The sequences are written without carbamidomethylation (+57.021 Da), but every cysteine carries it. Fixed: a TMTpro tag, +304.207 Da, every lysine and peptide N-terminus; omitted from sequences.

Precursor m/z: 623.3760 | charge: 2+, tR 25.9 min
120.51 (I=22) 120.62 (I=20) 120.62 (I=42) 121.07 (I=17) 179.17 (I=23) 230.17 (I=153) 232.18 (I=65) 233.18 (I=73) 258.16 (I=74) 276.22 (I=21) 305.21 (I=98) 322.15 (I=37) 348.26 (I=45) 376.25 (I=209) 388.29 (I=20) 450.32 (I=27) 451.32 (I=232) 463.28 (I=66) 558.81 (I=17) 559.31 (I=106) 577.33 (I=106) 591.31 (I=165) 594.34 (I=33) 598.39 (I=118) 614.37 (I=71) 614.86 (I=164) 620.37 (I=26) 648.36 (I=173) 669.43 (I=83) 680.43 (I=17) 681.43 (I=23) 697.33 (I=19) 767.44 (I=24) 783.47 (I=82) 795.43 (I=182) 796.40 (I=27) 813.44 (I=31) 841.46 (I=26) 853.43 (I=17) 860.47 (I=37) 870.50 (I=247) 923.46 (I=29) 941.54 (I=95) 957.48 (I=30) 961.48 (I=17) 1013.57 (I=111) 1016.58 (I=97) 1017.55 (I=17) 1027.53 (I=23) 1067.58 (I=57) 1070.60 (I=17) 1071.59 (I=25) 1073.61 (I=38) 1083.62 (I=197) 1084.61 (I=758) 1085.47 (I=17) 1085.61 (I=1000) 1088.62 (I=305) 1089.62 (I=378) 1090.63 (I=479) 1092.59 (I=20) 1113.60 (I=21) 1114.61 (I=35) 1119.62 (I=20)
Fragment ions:
y1 +K: 451.32
y2 +F: 598.39
y3 +A: 669.43
y5 +GG: 783.47
b2 +TG: 463.28
b4 +GG: 577.33
b5 +A: 648.36
b6 +F: 795.43
b4-H2O: 559.31
a5: 620.37
a6: 767.44
parent-H2O²⁺: 614.37
parent-NH3²⁺: 614.86
whole tag: 305.21
Candidate peptides:
1. TGGGAFK (confidence 0.85)
Molecular formula: C44[13C]14H94N10[15N]4O15 | Matched intensity: 22% | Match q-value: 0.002 | Protein match: Pantothenate kinase 1 (Pank1, Q8K4K6) | Protein's organism: Mus musculus | Neutral mass: 1244.737 Da | Order not shown by the fragments: T1-G2

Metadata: Taxon: Mus musculus. The digestion used trypsin. Fragmentation | HCD.